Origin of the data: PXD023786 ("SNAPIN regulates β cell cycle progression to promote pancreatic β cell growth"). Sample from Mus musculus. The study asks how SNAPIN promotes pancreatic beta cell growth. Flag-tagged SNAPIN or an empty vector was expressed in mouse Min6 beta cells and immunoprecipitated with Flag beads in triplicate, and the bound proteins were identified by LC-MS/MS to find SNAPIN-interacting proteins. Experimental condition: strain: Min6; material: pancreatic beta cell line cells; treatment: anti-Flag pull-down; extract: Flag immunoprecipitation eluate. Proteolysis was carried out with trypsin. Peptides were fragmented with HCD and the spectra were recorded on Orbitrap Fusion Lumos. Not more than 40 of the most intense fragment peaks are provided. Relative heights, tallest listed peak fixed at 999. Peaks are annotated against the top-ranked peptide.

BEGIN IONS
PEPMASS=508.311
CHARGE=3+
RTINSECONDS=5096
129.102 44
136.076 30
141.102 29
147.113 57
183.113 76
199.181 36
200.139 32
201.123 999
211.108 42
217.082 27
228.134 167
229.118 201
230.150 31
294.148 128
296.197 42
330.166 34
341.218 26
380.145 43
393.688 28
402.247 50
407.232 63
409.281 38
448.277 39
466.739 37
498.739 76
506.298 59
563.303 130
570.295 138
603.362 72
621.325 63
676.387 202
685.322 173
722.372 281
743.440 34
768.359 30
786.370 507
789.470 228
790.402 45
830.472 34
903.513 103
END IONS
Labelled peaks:
ion	m/z
y5	603.362
y7	789.470
b7-18^2+	402.247
Match: RLLHTISVPALFR (toss-up)
Likely interfering peptide: LNILDTLSK, charge 2, m/z 508.80; its peaks: y1 147.113, b2 228.134, b3 341.218, y4 448.277, y5 563.303, y6 676.387, y8 903.513